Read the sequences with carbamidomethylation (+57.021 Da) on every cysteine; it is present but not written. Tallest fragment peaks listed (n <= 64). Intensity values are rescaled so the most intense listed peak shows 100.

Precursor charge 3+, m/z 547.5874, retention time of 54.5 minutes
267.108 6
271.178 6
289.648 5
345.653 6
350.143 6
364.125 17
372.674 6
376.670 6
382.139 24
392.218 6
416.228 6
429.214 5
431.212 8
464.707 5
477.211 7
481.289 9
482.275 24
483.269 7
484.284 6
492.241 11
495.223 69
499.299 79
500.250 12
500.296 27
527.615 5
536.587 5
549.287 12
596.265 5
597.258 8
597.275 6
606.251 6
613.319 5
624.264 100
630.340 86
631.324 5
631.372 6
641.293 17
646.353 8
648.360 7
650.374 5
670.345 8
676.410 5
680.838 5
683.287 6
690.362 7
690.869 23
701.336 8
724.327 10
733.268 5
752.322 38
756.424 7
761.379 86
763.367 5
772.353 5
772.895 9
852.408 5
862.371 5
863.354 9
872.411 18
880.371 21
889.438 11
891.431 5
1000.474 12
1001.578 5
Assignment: HEDLEQQMMQT[Dehydrated]LR
Estimated confidence: 85%
Close rivals: none of these (15%)
Chemical formula: C67H109N21O23S2; Theoretical neutral mass: 1639.7447 Da; Matched intensity: 69%; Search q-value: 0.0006; Neutral mass: 1639.740 Da
Matched peaks: [(499.299, "y4"), (630.340, "y5 +M"), (761.379, "y6 +M"), (889.438, "y7 +Q"), (267.108, "b2 +HE"), (382.139, "b3 +D"), (495.223, "b4 +L"), (624.264, "b5 +E"), (752.322, "b6 +Q"), (880.371, "b7 +Q"), (271.178, "y2-NH3"), (481.289, "y4-H2O"), (482.275, "y4-NH3"), (613.319, "y5-NH3"), (872.411, "y7-NH3"), (1000.474, "y8-NH3"), (500.250, "y8-H2O^2"), (364.125, "b3-H2O"), (477.211, "b4-H2O"), (606.251, "b5-H2O"), (862.371, "b7-H2O"), (863.354, "b7-NH3"), (596.265, "a5"), (724.327, "a6")]

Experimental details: The sample was obtained from Adineta vaga. Sample conditions: material: whole animal soluble protein extract. Digestion was done with trypsin. The data come from timsTOF Pro.